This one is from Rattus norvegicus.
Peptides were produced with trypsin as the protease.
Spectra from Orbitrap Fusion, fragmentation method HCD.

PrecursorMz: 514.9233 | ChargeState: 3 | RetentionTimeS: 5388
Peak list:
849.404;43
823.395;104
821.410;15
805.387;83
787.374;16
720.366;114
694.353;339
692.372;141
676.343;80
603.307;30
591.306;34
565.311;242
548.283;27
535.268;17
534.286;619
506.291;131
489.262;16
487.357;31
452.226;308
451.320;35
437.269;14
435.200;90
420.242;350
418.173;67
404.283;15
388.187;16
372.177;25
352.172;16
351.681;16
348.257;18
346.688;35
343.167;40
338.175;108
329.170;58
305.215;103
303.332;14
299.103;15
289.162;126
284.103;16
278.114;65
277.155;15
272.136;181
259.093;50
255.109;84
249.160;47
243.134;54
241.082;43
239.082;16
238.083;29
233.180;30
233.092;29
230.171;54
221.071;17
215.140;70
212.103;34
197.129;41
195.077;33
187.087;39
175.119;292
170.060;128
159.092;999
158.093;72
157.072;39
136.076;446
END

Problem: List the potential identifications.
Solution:
#1 [TMTpro]-DNWEELYNR - very high, 99%

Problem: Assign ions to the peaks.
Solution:
mz,ion
175.119,y1
289.162,y2
452.226,y3
565.311,y4
694.353,y5
823.395,y6
420.242,b1
534.286,b2
720.366,b3
849.404,b4
158.093,y1-NH3
272.136,y2-NH3
435.200,y3-NH3
548.283,y4-NH3
676.343,y5-H2O
805.387,y6-H2O
506.291,a2
692.372,a3
821.410,a4
215.140,int(EL-CO)
241.082,int(EE-H2O)
243.134,int(EL)
249.160,int(LY-CO)
259.093,int(EE)
277.155,int(LY)
278.114,int(YN)
372.177,int(EEL)
136.076,immonium Y
159.092,immonium W
305.215,intact tag